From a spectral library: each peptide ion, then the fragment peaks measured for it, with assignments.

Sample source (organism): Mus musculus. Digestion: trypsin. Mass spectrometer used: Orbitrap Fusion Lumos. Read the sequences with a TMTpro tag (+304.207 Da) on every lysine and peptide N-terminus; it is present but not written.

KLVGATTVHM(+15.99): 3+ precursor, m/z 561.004
110.07 59 imm(H)
120.08 3
136.08 4
156.08 4
166.05 12 y1+
175.12 14
179.17 2
203.14 3
221.10 5
230.17 19
232.18 4
237.13 2
239.11 29 y2-CH4SO+
266.16 2
276.22 2
285.10 5 y2-H2O+
294.17 2
303.11 21 y2+
305.21 14 whole tag
321.21 10
322.24 2
323.22 100
355.26 2
369.26 6 b1++
388.29 6
395.00 2
410.71 2
421.19 2
421.27 3
434.26 2
451.32 11
454.25 2
460.25 2
460.30 2
461.34 4
473.31 2
474.27 5
478.33 6
504.31 3
508.34 4
513.81 2
537.83 3
548.37 3
556.32 3
564.40 2
575.89 3
598.89 2
603.05 3
609.90 2
645.43 2
659.75 2
668.43 3
671.07 2
671.84 2
675.95 2
676.45 6
680.43 3
722.93 2
728.93 2
820.42 4
850.60 4 b2+
866.53 3
891.49 3
919.48 4
944.44 12
945.44 26
949.67 8 b3+
962.53 4
976.53 2
1006.69 6 b4+
1021.65 17
1049.73 4 a5+
1057.65 7
1077.72 11 b5+
1103.61 4
1107.69 2
1121.19 4
1121.58 14
1121.72 15
1124.70 2
1160.76 9 b6-H2O+
1166.66 3
1178.77 19 b6+
1219.75 5
1223.76 4
1235.80 7
1243.80 4
1251.82 4 a7+
1261.81 24 b7-H2O+
1279.82 28 b7+
1309.76 2
1318.81 5
1360.87 8 b8-H2O+
1368.73 2
1370.74 4
1378.89 8 b8+
1457.87 5
1508.82 2
1521.86 5
1616.99 5
Estimated probability: 99%

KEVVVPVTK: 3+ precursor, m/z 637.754
110.07 4
112.09 2
115.09 3
116.07 3
158.09 7
169.13 8 int VP-CO
175.12 33
179.08 2
197.13 6 int VP
230.17 20
233.18 5
271.18 5
288.20 5
305.21 12 whole tag
323.22 3
388.29 5
397.25 3
418.30 2
444.29 4
451.32 21 y1+
482.82 3
527.29 3
532.35 5
545.30 6
548.30 5
552.37 39 y2+
562.36 5
573.33 8
590.36 3
630.91 3 b6++
651.44 10 y3+
691.41 9
719.40 25
734.34 2
737.52 8 b1+
747.49 3
748.49 100 y4+
751.37 10
761.44 2
782.51 2
787.46 2
804.49 5
808.50 2
815.46 17
831.52 13
832.49 3
847.56 17 y5+
848.39 4
857.42 3
865.41 14
866.56 30 b2+
875.45 17
875.56 4
904.56 4
907.57 4
917.57 11
922.44 2
928.54 3
937.63 14 a3+
945.57 15
946.62 5 y6+
948.45 3
965.63 57 b3+
966.46 35
1002.62 3
1018.62 3
1028.61 3
1036.70 13 a4+
1045.69 2 y7+
1046.62 7
1064.69 91 b4+
1079.55 14
1135.77 12 a5+
1160.66 12
1163.76 69 b5+
1174.73 2 y8+
1192.63 11
1321.67 6
1347.75 2
1359.88 4 b7+
1366.73 10
1386.72 3
1403.74 27
1432.71 2
1450.71 7
1459.95 3
1467.79 2
1495.78 11
1512.79 3
1595.83 4
1596.99 2
1601.01 6
1623.83 9
1682.08 3
1750.89 40
1751.10 12
1778.88 6
1801.97 6
1867.00 4
1893.01 7
Estimated probability: 99%

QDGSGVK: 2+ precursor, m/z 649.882
110.07 18
112.09 4
115.15 4
123.43 4
163.22 10
175.12 19
176.08 8
221.10 66
224.16 7
230.17 51
232.18 16
249.10 100
251.07 6
255.14 29
272.17 29
305.21 36 whole tag
308.13 8
318.12 7
321.21 9
323.22 17
336.13 36
361.16 8
369.19 9
386.21 7
388.28 17
392.24 8
405.28 11 a1+
433.14 37
433.27 31 b1+
433.30 7 y1-H2O+
451.15 94
451.29 9
451.32 65 y1+
499.30 16
508.34 7
523.07 7
548.30 36 b2+
586.33 71
607.41 14 y3+
609.25 7
612.31 37
617.77 9
632.35 7
641.31 7
687.32 56
692.34 21 b4+
694.44 10 y4+
749.37 15 b5+
750.38 70
751.46 50 y5+
766.16 7
766.36 39
831.41 8 b6-NH3+
848.44 37 b6+
866.48 22 y6+
907.57 12
957.37 7
968.41 12
986.43 18
994.54 12
1069.58 16
1120.60 7
1125.61 15
1137.62 36
1280.74 10
Estimated probability: 99%

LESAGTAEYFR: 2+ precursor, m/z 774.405
110.07 8
112.09 3 imm(R-NH3)
120.08 16 imm(F)
136.08 17 imm(Y)
155.08 2
158.09 8 y1-NH3+
175.12 49 y1+
175.13 2
179.17 3
190.10 4
201.09 3 int AE
212.10 2
229.17 3
230.17 24
233.18 14
248.19 2
270.11 2
283.14 8 int YF-CO
293.11 2 int EY
305.16 15 y2-NH3+
305.21 29 whole tag
311.14 4 int YF
321.21 3
322.19 8 y2+
323.22 10
353.21 2
359.16 2 int GTAE
364.25 2
384.15 2
388.29 7
390.30 15 a1+
392.25 4
406.26 3
409.24 3
414.18 4
418.30 34 b1+
432.24 6
451.32 18
468.22 11 y3-NH3+
481.20 3
485.25 42 y3+
499.22 4
509.30 3
519.35 6 a2+
523.28 4
547.34 21 b2+
548.37 5
597.27 2 y4-NH3+
612.31 6
614.29 5 y4+
616.36 4 b3-H2O+
628.25 2
634.37 13 b3+
664.43 2
668.31 2 y5-NH3+
677.41 2 a4+
685.33 6 y5+
687.40 2 b4-H2O+
705.41 9 b4+
747.44 2
762.43 11 b5+
786.38 5 y6+
826.37 3 y7-NH3+
843.40 13 y7+
845.47 17 b6-H2O+
863.48 13 b6+
914.43 14 y8+
916.50 13 b7-H2O+
934.51 12 b7+
958.45 2
983.45 4 y9-H2O+
1001.47 50 y9+
1063.56 27 b8+
1086.49 2
1112.50 4 y10-H2O+
1130.51 34 y10+
1198.61 2
1225.58 2
1226.62 7 b9+
1232.57 2
1243.59 12
1297.60 5
1300.62 3
1315.63 10
1318.64 14
1325.63 2
1342.64 4
1346.64 5
1351.63 2
1356.66 2
1357.65 4
1360.66 2
1368.66 4
1369.64 26
1386.66 94
1386.86 3
1390.67 100
1414.66 3
1503.78 4
1529.80 4
Estimated probability: 99%